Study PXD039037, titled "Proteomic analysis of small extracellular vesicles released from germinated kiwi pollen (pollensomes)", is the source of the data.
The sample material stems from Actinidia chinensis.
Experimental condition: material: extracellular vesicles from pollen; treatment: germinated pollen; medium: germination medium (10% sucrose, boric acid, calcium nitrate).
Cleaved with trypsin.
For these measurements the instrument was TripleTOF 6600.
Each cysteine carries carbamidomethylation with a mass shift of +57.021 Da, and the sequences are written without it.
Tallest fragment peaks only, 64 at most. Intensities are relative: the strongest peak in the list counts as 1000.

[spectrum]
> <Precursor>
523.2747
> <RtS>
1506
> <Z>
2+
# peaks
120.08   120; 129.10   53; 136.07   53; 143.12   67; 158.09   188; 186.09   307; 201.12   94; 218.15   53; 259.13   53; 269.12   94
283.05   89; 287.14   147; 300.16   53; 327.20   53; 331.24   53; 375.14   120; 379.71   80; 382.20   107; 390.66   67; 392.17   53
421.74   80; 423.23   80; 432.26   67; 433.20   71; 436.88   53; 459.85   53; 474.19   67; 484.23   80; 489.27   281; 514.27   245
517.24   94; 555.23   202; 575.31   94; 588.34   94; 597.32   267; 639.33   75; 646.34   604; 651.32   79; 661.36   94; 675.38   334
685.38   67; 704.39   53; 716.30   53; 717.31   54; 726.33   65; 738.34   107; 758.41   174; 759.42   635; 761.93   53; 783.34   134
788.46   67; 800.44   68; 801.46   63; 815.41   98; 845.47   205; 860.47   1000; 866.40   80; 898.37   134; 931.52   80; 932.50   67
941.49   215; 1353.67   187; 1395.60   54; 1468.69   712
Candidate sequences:
1. NATLAEDLAK (0.90)
Modifications: none
Molecular formula: C44H76N12O17
Mass error: -9.8 ppm
Bond coverage: 7 of 9
Observed mass: 1044.535 Da
Stretches of unproven order: E6-D7, A9-K10
Fragment assignments: y1-H2O at 129.10; a2 at 158.09; b2 at 186.09; y2-NH3 at 201.12; y2 at 218.15; b3-H2O at 269.12; b3 at 287.14; y3 at 331.24; b4-H2O at 382.20; y8-H2O 2+ at 421.74; precursor-H2O 2+ at 514.27; y5 at 575.31; y6 at 646.34; y7 at 759.42; y8 at 860.47; y9 at 931.52